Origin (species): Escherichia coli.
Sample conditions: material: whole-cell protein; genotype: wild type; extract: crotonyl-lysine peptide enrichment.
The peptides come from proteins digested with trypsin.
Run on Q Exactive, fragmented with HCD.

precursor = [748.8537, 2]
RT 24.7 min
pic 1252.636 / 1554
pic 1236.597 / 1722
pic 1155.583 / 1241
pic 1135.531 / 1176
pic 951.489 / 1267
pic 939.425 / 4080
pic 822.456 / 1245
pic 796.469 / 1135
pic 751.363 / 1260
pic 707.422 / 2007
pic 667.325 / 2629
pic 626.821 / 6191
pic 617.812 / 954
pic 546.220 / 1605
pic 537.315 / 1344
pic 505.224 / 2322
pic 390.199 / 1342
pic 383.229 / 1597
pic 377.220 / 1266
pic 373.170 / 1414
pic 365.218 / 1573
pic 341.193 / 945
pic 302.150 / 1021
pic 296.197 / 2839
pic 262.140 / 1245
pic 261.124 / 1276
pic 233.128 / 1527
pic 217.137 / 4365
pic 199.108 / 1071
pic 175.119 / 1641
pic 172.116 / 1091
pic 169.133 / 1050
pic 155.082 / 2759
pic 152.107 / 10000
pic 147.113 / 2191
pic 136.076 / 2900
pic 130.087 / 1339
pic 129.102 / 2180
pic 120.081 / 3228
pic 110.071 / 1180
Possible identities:
1. YPTK(+68.03)GMFVDQDK (confidence 0.90)
Modifications: crotonylation on K4 | Elemental formula: C68H101N15O21S | Precursor error: -5.9 ppm | Share of listed intensity explained: 37% | Bonds covered: 8 of 11 | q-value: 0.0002 | Protein's organism: Escherichia coli | Precursor neutral mass: 1495.693 Da
Assigned peaks: y(8) at 939.425; Imm-F at 120.081; Imm-Y at 136.076; y(11)++ at 667.325; y(4) at 505.224; y(1) at 147.113; y(1)-H2O at 129.102; y(10) at 1236.597; a(2) at 233.128; y(3)-NH3 at 373.170; y(3) at 390.199; y(1)-NH3 at 130.087; b(2) at 261.124; y(6) at 751.363; y(2) at 262.140